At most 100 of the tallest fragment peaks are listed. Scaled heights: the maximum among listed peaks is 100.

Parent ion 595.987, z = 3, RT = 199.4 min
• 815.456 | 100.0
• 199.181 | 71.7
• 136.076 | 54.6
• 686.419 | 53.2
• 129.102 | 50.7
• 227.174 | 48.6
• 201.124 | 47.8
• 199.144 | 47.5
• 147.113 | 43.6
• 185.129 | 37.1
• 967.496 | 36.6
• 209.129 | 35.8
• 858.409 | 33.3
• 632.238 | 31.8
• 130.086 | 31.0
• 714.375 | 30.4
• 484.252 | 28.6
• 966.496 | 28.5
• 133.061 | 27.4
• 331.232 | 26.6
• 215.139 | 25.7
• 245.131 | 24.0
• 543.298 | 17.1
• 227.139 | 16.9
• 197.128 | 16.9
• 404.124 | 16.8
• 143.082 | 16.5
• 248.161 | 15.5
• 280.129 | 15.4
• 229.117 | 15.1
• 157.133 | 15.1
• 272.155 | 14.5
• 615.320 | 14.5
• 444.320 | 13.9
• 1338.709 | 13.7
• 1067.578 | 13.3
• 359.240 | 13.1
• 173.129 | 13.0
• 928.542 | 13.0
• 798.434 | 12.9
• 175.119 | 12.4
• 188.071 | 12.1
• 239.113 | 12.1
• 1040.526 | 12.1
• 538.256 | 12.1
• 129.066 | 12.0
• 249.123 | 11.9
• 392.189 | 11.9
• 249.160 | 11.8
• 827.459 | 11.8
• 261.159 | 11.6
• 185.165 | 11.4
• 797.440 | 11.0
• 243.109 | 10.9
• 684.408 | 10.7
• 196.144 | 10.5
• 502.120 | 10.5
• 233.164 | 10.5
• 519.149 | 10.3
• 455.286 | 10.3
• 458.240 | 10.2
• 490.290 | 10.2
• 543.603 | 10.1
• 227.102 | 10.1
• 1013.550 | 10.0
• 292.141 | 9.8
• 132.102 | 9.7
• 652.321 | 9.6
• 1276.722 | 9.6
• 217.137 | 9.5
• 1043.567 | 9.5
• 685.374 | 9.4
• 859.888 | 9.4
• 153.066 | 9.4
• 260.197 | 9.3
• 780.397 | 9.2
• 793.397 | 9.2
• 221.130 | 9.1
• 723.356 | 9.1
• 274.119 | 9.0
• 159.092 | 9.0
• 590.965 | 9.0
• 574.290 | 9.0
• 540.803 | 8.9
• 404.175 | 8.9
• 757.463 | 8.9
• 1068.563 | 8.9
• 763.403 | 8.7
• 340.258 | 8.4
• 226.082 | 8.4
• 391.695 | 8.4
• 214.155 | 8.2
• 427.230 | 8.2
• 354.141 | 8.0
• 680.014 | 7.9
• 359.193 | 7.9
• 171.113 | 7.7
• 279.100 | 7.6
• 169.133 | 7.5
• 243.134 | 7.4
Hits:
1) LLLDC(+57.02)QDIENQLAIK (secure)
Formula: C77H132N20O26S
Calculated monoisotopic mass: 1784.9342 Da
Matched intensity: 34%
Bonds covered: 12 of 14
Protein: Nesprin-2 (SYNE2, Q8WXH0)
Position in protein: 5208-5222
Observed mass: 1784.939 Da
Order not fixed by the main ion series: N10-Q11
What each peak is: y1-18 at 129.102, y1-17 at 130.086, y1 at 147.113, a2 at 199.181, b2 at 227.174, y2 at 260.197, y3 at 331.232, b3 at 340.258, internal DC(+57.02)Q at 404.124, internal NQLA at 427.230, y4 at 444.320, b4 at 455.286, internal DC(+57.02)QD at 519.149, b5 at 615.320, y6 at 686.419, y13^2+ at 780.397, y7-18 at 797.440, y7-17 at 798.434, y7 at 815.456, b7 at 858.409, y8 at 928.542, y9 at 1043.567

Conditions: Sample: Homo sapiens. The protein sample was treated with trypsin for digestion. The spectra were recorded with HCD fragmentation.